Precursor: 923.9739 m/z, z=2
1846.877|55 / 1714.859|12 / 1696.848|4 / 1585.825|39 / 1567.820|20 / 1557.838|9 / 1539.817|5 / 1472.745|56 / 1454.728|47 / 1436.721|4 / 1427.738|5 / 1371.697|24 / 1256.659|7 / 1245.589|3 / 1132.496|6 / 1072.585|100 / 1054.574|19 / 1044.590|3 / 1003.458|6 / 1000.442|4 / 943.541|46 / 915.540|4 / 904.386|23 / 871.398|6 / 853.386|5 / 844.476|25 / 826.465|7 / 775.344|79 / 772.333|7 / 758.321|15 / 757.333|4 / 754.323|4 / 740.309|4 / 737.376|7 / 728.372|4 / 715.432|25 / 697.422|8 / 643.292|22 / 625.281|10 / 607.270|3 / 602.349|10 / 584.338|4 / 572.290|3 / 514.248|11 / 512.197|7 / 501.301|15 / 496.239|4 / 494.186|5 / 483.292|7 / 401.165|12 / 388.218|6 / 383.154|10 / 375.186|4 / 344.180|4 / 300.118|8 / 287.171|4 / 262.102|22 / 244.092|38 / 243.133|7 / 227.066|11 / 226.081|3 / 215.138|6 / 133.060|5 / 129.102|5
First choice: TGKTITLEVEPSDTIEN
Probability: 0.99
Modifications: none; Formula: C78H131N19O32; Precursor mass error: +6.8 ppm; Cleavages seen: 13 of 16; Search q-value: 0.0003
Fragment annotation: [(133.060, "y1"), (215.138, "TI internal"), (243.133, "LE internal"), (244.092, "y2-H2O"), (262.102, "y2"), (287.171, "b3"), (300.118, "PSD internal"), (344.180, "TLE internal"), (375.186, "y3"), (388.218, "b4"), (401.165, "PSDT internal"), (483.292, "b5-H2O"), (501.301, "b5"), (514.248, "PSDTI internal"), (584.338, "b6-H2O"), (602.349, "b6"), (643.292, "PSDTIE internal"), (697.422, "b7-H2O"), (715.432, "b7"), (757.333, "y7-H2O"), (758.321, "y7-NH3"), (775.344, "y7"), (826.465, "b8-H2O"), (844.476, "b8"), (904.386, "y8"), (943.541, "b9"), (1003.458, "y9"), (1044.590, "a10"), (1054.574, "b10-H2O"), (1072.585, "b10"), (1132.496, "y10"), (1245.589, "y11"), (1256.659, "b12"), (1371.697, "b13"), (1454.728, "b14-H2O"), (1472.745, "b14"), (1557.838, "a15"), (1567.820, "b15-H2O"), (1585.825, "b15"), (1696.848, "b16-H2O"), (1714.859, "b16")]

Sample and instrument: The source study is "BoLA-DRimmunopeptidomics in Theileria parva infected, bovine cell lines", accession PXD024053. The sample was sourced from Bos taurus. Prep note: protease digestion skipped.